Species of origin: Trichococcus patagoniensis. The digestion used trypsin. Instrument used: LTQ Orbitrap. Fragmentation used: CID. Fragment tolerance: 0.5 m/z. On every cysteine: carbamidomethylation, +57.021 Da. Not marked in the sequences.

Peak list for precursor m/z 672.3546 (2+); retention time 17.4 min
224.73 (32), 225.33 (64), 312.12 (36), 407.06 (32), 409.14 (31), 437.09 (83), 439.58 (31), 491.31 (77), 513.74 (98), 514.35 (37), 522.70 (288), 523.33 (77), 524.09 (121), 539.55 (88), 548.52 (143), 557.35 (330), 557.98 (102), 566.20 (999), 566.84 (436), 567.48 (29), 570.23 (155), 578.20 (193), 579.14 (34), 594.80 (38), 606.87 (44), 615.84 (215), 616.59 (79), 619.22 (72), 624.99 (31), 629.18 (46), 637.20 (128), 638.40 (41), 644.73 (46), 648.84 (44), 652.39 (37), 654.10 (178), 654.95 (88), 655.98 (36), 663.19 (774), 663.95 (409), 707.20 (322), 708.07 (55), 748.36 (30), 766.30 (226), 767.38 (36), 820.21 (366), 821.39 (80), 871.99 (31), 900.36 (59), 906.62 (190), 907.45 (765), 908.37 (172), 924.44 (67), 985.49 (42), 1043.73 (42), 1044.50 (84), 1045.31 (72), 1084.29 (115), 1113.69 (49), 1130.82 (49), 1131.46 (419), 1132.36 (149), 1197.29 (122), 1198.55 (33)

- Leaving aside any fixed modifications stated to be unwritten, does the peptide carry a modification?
  None.

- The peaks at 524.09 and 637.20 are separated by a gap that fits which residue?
  The gap is 113.11, which matches leucine or isoleucine (L/I), residue mass 113.08.

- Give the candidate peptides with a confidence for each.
    IVSHSIESACLK (confidence 0.99)

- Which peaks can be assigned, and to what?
  409.14 (a4), 437.09 (b4), 491.31 (y4), 513.74 (y9-18^2), 522.70 (y9^2), 524.09 (b5), 557.35 (y10-18^2), 566.20 (y10^2), 578.20 (y5), 579.14 (y5 M+1), 615.84 (y11^2), 619.22 (b6-18), 637.20 (b6), 663.19 (prec-18^2), 707.20 (y6), 708.07 (y6 M+1), 748.36 (b7-18), 766.30 (b7), 767.38 (b7 M+1), 820.21 (y7), 821.39 (y7 M+1), 907.45 (y8), 908.37 (y8 M+1), 924.44 (b9), 1044.50 (y9), 1084.29 (b10), 1131.46 (y10), 1132.36 (y10 M+1), 1197.29 (b11)

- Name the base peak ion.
  The peak at m/z 566.20 belongs to y10^2, i.e. the last 10 residues (SHSIESACLK), charge 2+.

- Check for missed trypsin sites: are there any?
  None.

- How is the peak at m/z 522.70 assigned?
  The annotation at m/z 522.70 is y9^2, which stands for the last 9 residues (HSIESACLK), charge 2+.